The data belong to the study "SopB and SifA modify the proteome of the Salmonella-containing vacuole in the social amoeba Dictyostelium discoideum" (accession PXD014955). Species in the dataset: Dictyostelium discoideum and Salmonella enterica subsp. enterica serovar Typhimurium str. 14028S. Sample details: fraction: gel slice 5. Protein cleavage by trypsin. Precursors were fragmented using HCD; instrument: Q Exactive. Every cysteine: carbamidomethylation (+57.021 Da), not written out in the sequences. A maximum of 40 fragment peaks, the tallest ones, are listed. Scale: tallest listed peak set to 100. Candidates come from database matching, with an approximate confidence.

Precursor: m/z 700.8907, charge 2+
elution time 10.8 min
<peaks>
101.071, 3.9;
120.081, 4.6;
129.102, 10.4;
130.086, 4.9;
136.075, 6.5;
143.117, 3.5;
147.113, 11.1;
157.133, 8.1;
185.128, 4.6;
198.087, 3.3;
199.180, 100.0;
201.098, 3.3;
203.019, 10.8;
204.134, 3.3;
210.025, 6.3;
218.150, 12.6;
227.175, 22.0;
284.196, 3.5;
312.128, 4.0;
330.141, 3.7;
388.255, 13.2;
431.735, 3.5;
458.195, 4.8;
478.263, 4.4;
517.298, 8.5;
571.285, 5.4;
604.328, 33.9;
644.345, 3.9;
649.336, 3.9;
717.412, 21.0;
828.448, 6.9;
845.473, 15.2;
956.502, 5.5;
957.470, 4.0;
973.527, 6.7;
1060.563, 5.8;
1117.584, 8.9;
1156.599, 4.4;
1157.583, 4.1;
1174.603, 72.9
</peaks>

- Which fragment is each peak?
  147.113 is y1, 218.150 is y2, 388.255 is y4, 517.298 is y5, 604.328 is y6, 717.412 is y7, 845.473 is y8, 973.527 is y9, 1060.563 is y10, 1117.584 is y11, 1174.603 is y12, 644.345 is y13++, 227.175 is b2, 284.196 is b3, 129.102 is y1-H2O, 130.086 is y1-NH3, 828.448 is y8-NH3, 956.502 is y9-NH3, 478.263 is y9-H2O++, 1156.599 is y12-H2O, 1157.583 is y12-NH3, 199.180 is a2, 157.133 is int(LA-CO), 185.128 is int(LA), 330.141 is int(GGSQ), 101.071 is immonium Q

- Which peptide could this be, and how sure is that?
  LIGGSQQISEGLAK
Certainty: 99%

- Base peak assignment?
  m/z 199.180 is identified as a2, representing the first 2 residues (LI), charge 1+, minus CO.